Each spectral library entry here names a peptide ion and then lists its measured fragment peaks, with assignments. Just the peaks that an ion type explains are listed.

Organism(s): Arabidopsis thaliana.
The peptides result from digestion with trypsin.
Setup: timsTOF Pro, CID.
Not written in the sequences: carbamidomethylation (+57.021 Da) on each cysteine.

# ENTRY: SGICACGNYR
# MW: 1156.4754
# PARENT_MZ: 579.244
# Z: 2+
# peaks
  258.150 Th, 26 b3
  335.144 Th, 24 y5++
  418.183 Th, 22 b4
  471.204 Th, 57 b5-H2O
  507.227 Th, 78 y8++
  509.253 Th, 194 y4
  669.284 Th, 559 y5
  740.321 Th, 591 y6
  900.359 Th, 999 y7
END
Estimated probability: 99%

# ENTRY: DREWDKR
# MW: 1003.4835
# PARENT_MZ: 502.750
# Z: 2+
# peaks
  254.130 Th, 17 b2-H2O
  286.192 Th, 12 y2-NH3
  303.219 Th, 263 y2
  418.251 Th, 30 y3
  431.165 Th, 20 int(EWD)
  559.275 Th, 14 a4
  587.261 Th, 58 b4
  604.330 Th, 41 y4
  685.268 Th, 33 b5-NH3
  702.294 Th, 332 b5
  830.387 Th, 14 b6
  889.478 Th, 95 y6
  1004.509 Th, 999 precursor
END
Estimated probability: 95%